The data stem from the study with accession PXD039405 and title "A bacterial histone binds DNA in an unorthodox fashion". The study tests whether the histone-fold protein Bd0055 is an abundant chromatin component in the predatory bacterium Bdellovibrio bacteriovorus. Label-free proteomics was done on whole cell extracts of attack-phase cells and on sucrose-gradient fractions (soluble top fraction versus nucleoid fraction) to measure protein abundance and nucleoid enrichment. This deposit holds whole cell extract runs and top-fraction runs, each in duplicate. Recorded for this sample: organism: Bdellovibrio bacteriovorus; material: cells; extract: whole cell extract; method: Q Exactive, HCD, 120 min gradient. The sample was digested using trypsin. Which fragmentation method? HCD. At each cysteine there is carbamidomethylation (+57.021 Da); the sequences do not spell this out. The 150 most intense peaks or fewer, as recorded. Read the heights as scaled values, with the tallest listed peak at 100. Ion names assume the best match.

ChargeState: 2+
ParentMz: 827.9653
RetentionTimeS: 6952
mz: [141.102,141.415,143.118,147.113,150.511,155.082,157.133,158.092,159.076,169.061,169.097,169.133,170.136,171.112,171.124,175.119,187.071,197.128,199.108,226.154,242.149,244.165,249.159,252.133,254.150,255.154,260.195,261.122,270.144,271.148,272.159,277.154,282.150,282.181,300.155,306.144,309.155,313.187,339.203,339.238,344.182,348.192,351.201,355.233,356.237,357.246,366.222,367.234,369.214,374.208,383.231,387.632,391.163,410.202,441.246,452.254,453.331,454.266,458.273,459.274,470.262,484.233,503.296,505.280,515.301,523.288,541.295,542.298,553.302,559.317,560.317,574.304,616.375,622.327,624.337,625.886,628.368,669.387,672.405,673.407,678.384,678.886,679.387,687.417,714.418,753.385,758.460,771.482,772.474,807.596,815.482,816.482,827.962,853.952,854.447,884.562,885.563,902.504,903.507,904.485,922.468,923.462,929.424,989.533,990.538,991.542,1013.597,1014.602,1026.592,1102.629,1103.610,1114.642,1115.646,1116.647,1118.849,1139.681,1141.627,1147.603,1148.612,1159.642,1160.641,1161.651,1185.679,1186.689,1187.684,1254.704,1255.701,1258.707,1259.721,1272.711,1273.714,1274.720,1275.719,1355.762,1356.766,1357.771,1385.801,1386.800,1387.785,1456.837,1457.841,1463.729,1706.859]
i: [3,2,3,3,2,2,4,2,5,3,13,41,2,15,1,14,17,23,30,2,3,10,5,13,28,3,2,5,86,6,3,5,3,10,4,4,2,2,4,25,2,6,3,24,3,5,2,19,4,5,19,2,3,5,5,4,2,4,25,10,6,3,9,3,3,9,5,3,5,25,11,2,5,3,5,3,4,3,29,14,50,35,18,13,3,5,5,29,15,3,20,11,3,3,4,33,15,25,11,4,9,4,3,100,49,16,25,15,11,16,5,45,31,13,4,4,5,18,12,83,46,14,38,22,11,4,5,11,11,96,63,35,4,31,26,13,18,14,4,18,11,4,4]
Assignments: no ion series assigned
Best hit: no peptide assigned
Observed mass: 1653.916 Da